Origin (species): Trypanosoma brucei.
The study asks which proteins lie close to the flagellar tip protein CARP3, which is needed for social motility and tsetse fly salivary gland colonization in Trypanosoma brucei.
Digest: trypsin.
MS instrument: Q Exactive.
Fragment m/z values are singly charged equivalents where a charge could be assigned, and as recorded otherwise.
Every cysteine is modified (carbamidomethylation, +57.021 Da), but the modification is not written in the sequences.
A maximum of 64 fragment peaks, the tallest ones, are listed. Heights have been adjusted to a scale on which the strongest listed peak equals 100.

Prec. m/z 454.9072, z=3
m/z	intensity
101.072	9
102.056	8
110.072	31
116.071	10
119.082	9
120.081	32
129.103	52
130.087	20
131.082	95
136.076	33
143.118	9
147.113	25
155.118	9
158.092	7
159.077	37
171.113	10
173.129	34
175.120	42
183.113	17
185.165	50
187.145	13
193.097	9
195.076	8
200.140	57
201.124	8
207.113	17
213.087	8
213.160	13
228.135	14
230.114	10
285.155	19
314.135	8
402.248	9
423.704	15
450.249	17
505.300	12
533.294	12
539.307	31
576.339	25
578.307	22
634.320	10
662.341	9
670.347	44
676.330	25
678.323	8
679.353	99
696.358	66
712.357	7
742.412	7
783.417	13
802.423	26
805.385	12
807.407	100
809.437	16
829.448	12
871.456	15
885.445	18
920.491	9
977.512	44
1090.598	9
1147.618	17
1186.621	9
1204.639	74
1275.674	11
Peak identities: y6 at 807.407, a2 at 131.082, y11 at 1204.639, y5 at 670.347, y8 at 977.512, y1 at 175.120, b2 at 159.077, imm. H at 110.072, y4 at 539.307, int. GGIG at 285.155, y10 at 1147.618, int. GGI at 228.135, y12 at 1275.674, y3 at 402.248, y9 at 1090.598, y7 at 920.491, y1-NH3 at 158.092
Sequence: SAGGIGIHMHNIR (confident, 99%)
Elemental formula: C57H95N21O16S
Mass error: +0.8 ppm
Bonds covered: 11 of 12
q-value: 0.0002
Source protein: Ribonucleoside-diphosphate reductase large subunit (RNR1, O15909)
Protein positions: 254-266
Neutral mass: 1361.700 Da